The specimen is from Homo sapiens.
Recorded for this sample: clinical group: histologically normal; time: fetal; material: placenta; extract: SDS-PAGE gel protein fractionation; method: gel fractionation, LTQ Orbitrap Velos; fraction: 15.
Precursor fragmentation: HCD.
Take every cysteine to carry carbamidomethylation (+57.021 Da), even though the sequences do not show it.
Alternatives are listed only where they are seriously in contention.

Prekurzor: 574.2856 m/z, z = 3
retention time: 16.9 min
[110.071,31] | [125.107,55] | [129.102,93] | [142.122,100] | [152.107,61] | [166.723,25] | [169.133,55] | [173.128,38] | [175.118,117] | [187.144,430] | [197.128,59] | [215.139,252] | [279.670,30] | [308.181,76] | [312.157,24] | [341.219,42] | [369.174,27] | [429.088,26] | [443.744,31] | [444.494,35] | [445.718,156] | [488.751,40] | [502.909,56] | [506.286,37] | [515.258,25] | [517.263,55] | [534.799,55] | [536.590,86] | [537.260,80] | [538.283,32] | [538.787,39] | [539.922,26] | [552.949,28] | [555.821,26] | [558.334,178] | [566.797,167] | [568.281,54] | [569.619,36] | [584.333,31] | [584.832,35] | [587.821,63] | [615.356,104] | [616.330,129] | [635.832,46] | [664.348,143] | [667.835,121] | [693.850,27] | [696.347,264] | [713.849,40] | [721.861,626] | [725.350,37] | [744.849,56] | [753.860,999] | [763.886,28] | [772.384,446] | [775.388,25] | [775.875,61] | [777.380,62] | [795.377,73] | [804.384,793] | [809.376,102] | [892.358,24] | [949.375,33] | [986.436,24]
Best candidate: LTDCVVM(ox)RDPNTKR, 99%
Modifications: oxidation on M7
Elemental formula: C69H121N23O24S2
Theoretical neutral mass: 1719.8396 Da
Precursor error: -2.7 ppm
Residues whose order the peaks leave open: R8-D9, P10-K13
Identified fragments: 175.118 [y1], 187.144 [a2], 197.128 [b2-H2O], 215.139 [b2], 308.181 [y5^2], 312.157 [b3-H2O], 443.744 [y7^2], 502.909 [y12^3], 517.263 [y8^2], 534.799 [y9-CH4SO^2], 536.590 [y13^3], 566.797 [y9^2], 568.281 [p-H2O^3], 584.333 [y10-CH4SO^2], 584.832 [y10-CH4SO^2+i], 615.356 [y5], 616.330 [y10^2], 664.348 [y11-CH4SO^2], 696.347 [y11^2], 721.861 [y12-CH4SO^2], 744.849 [y12-H2O^2], 753.860 [y12^2], 772.384 [y13-CH4SO^2], 795.377 [y13-H2O^2], 804.384 [y13^2]